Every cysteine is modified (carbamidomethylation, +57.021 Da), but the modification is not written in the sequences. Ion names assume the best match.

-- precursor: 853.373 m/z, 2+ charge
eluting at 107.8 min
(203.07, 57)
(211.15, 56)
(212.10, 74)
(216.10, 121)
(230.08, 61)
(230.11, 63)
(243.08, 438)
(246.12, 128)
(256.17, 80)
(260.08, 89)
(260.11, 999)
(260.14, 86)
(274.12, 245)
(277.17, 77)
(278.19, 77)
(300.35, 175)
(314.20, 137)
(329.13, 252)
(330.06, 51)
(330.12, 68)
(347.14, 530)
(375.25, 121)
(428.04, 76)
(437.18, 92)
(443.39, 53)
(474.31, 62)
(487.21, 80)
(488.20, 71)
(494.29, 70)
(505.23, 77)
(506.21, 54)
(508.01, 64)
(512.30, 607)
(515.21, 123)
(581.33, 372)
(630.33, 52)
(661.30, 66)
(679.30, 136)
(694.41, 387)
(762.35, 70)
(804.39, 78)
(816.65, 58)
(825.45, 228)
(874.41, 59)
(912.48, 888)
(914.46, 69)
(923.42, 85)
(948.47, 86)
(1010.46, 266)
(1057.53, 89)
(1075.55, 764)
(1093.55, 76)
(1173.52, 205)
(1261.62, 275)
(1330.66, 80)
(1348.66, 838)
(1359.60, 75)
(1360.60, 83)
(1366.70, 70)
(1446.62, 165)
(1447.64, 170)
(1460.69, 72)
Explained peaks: 314.20 -> y2 +YK[Label:2H(4)], 512.30 -> y4 +PT, 679.30 -> y5 +S[Phospho], 923.42 -> y7 +ML, 1010.46 -> y8 +S, 1173.52 -> y9 +Y, 1359.60 -> y10 +W, 1446.62 -> y11 +S, 260.11 -> b2 +MQ, 347.14 -> b3 +S, 494.29 -> y4-H2O, 581.33 -> y5-H3PO4, 694.41 -> y6-H3PO4, 825.45 -> y7-H3PO4, 912.48 -> y8-H3PO4, 1075.55 -> y9-H3PO4, 1261.62 -> y10-H3PO4, 1348.66 -> y11-H3PO4, 243.08 -> b2-NH3, 329.13 -> b3-H2O, 330.12 -> b3-NH3, 515.21 -> b4-H2O, 216.10 -> int QS, 246.12 -> int SW-CO, 274.12 -> int SW, 437.18 -> int SWY, 1360.60 -> y10 iso1
Possible peptides:
#1 MQSWYSMLS[Phospho]PTYK[Label:2H(4)]: almost certain, 99%
PTMs: phosphorylation on S9 and a SILAC label on K13 | Cleavages seen: 8 of 12 | From protein: Protein Aster-A (GRAMD1A, Q96CP6) | Organism: Homo sapiens | Precursor neutral mass: 1704.731 Da | Stretches of unproven order: M1-Q2, M7-L8, P10-T11, Y12-K13

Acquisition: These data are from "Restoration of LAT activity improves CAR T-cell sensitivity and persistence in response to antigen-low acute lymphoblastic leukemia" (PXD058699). Sample origin: Homo sapiens. Sample conditions: strain: Jurkat (CD22BBz CAR clone) co-incubated with NALM6; material: cells; time: 15 min co-incubation; extract: phosphopeptides (TiO2 and Fe-NTA enrichment); fraction: high pH fraction 11. The digestion used trypsin. The peptide ions were fragmented by HCD; the mass spectrometer was Q Exactive HF-X.